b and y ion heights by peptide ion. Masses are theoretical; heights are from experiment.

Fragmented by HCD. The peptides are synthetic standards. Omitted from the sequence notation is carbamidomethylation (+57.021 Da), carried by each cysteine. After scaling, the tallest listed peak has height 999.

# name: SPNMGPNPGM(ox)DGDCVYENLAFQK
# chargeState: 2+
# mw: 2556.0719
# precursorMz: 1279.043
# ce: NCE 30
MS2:
147.113: 100 [y1]
185.092: 251 [b2]
275.171: 435 [y2]
299.135: 404 [b3]
422.240: 925 [y3]
430.175: 383 [b4]
487.197: 296 [b5]
493.277: 862 [y4]
606.361: 336 [y5]
698.293: 999 [b7]
720.404: 436 [y6]
849.446: 455 [y7]
930.401: 869 [y16^2]
999.402: 78 [b10]
1012.510: 621 [y8]
1035.948: 233 [y18^2]
1064.459: 279 [y19^2]
1114.429: 121 [b11]
1271.609: 346 [y10]
1443.657: 451 [y12]
1859.794: 137 [y16]
$$$$

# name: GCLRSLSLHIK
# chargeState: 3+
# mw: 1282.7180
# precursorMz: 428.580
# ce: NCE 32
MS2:
147.113: 347 [y1]
199.132: 64 [y3^2]
218.059: 261 [b2]
244.126: 50 [b4^2]
255.674: 40 [y4^2]
260.197: 323 [y2]
299.190: 73 [y5^2]
397.256: 317 [y3]
477.298: 186 [y8^2]
487.245: 153 [b4]
510.340: 108 [y4]
512.771: 43 [b9^2]
533.840: 999 [y9^2]
569.313: 30 [b10^2]
574.277: 148 [b5]
597.372: 447 [y5]
613.856: 127 [y10^2]
687.361: 74 [b6]
710.456: 42 [y6]
774.393: 118 [b7]
797.488: 37 [y7]
887.477: 116 [b8]
$$$$

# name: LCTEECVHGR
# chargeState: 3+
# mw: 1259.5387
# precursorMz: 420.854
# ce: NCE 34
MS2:
175.119: 326 [y1]
185.103: 45 [y3^2]
232.140: 702 [y2]
274.122: 195 [b2]
314.653: 147 [y5^2]
369.199: 999 [y3]
379.174: 156 [y6^2]
443.695: 146 [y7^2]
468.268: 448 [y4]
494.219: 439 [y8^2]
574.235: 155 [y9^2]
628.298: 782 [y5]
757.341: 974 [y6]
886.384: 575 [y7]
987.431: 106 [y8]
$$$$

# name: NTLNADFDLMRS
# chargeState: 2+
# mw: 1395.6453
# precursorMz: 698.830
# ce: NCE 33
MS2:
216.098: 514 [b2]
262.151: 89 [y2]
329.182: 130 [b3]
393.191: 106 [y3]
443.225: 33 [b4]
506.276: 333 [y4]
514.262: 50 [b5]
621.302: 206 [y5]
629.289: 18 [b6]
768.371: 493 [y6]
883.398: 449 [y7]
954.435: 496 [y8]
1068.478: 999 [y9]
1181.562: 396 [y10]
$$$$

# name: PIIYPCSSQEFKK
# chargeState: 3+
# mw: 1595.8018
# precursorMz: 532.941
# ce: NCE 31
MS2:
147.113: 306 [y1]
211.144: 434 [b2]
275.208: 67 [y2]
324.228: 133 [b3]
383.708: 52 [y6^2]
427.224: 61 [y7^2]
487.292: 287 [b4]
555.766: 999 [y9^2]
584.344: 77 [b5]
637.298: 344 [y10^2]
679.377: 96 [y5]
693.840: 204 [y11^2]
750.382: 137 [y12^2]
766.409: 151 [y6]
853.441: 269 [y7]
1110.525: 240 [y9]
$$$$

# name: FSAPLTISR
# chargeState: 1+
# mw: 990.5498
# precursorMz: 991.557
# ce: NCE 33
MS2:
175.119: 999 [y1]
262.151: 256 [y2]
375.235: 235 [y3]
476.283: 205 [y4]
617.329: 229 [b6]
686.420: 453 [y6]
$$$$

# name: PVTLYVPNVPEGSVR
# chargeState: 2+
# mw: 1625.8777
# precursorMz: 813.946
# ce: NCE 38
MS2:
175.119: 146 [y1]
197.128: 399 [b2]
274.187: 24 [y2]
298.176: 597 [b3]
361.219: 8 [y3]
411.260: 235 [b4]
418.241: 216 [y4]
574.324: 96 [b5]
644.336: 176 [y6]
673.392: 9 [b6]
743.405: 39 [y7]
857.448: 41 [y8]
954.500: 999 [y9]
1053.569: 211 [y10]
1216.632: 188 [y11]
1329.716: 56 [y12]
1430.764: 78 [y13]
1529.832: 8 [y14]
$$$$